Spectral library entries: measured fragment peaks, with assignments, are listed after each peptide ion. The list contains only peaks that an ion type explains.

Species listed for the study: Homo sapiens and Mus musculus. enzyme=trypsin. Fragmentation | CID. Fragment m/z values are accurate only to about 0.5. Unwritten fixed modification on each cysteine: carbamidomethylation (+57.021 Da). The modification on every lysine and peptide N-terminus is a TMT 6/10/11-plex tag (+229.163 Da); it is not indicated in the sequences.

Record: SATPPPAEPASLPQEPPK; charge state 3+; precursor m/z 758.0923
• [376.3, 4.3%] [y1]
• [462.6, 62.2%] [y6^2+]
• [473.2, 2.3%] [y2]
• [489.1, 9.1%] [b3]
• [519.3, 3.3%] [y7^2+]
• [570.2, 55.8%] [y3]
• [571.3, 8.9%] [y3 isotope]
• [574.8, 19.0%] [b10^2+]
• [609.4, 19.8%] [b11-18^2+]
• [647.0, 11.5%] [y10^2+]
• [665.9, 100.0%] [b12-18^2+]
• [699.4, 7.6%] [y4]
• [827.2, 2.2%] [y5]
• [852.4, 21.8%] [b15^2+]
• [924.4, 82.5%] [y6]
• [980.3, 24.7%] [b8]
• [981.4, 12.4%] [b8 isotope]
• [1124.4, 2.1%] [y8]
• [1148.5, 3.0%] [b10]
• [1348.4, 44.0%] [b12]
• [1349.3, 23.1%] [b12 isotope]
Assignment confidence: confident

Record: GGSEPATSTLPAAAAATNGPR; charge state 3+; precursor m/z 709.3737
• [272.2, 3.9%] [y2]
• [311.1, 2.3%] [y3-18]
• [329.0, 8.8%] [y3]
• [443.2, 13.1%] [y4]
• [444.1, 4.8%] [y4 isotope]
• [498.7, 15.8%] [y11^2+]
• [544.4, 20.4%] [y5]
• [556.8, 100.0%] [b10-18^2+]
• [565.9, 14.6%] [b10^2+]
• [615.2, 10.9%] [y6]
• [668.3, 5.3%] [y7-18]
• [685.2, 23.5%] [b13^2+]
• [700.4, 11.5%] [y15^2+ or a6]
• [720.9, 19.5%] [b14^2+]
• [728.3, 2.1%] [b6]
• [756.3, 23.9%] [b15^2+]
• [792.0, 36.4%] [b16^2+]
• [828.3, 2.7%] [y9]
• [829.4, 3.4%] [b7]
• [833.5, 8.7%] [b17-18^2+]
• [842.3, 11.3%] [b17^2+]
• [928.0, 28.2%] [b19^2+]
• [979.4, 14.5%] [y11-17]
• [980.3, 3.5%] [y11-17 isotope]
• [996.4, 46.2%] [y11]
• [997.4, 17.0%] [y11 isotope]
• [1017.5, 2.1%] [b9]
• [1130.4, 23.2%] [b10]
• [1131.5, 13.8%] [b10 isotope]
Assignment confidence: confident

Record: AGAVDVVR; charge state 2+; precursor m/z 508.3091
• [158.0, 2.9%] [y1-17]
• [175.1, 16.1%] [y1]
• [257.1, 3.4%] [y2-17]
• [273.2, 2.3%] [a1]
• [301.1, 3.9%] [b1]
• [373.1, 69.7%] [y3]
• [374.3, 9.0%] [y3 isotope]
• [429.1, 4.7%] [b3]
• [499.4, 16.1%] [precursor-18^2+]
• [528.2, 3.9%] [b4]
• [643.4, 100.0%] [b5]
• [715.3, 8.1%] [y7]
• [742.4, 24.4%] [b6]
• [813.5, 2.4%] [a7]
• [841.6, 27.8%] [b7]
Assignment confidence: confident

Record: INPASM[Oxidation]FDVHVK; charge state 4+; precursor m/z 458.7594
• [343.2, 3.6%] [b1]
• [356.3, 39.2%] [y4^2+]
• [376.3, 4.8%] [y1]
• [403.2, 8.7%] [y8^3+]
• [454.1, 36.5%] [precursor-18^4+]
• [561.0, 8.7%] [y7^2+]
• [604.4, 100.0%] [y8^2+]
• [625.3, 5.1%] [b4]
Assignment confidence: confident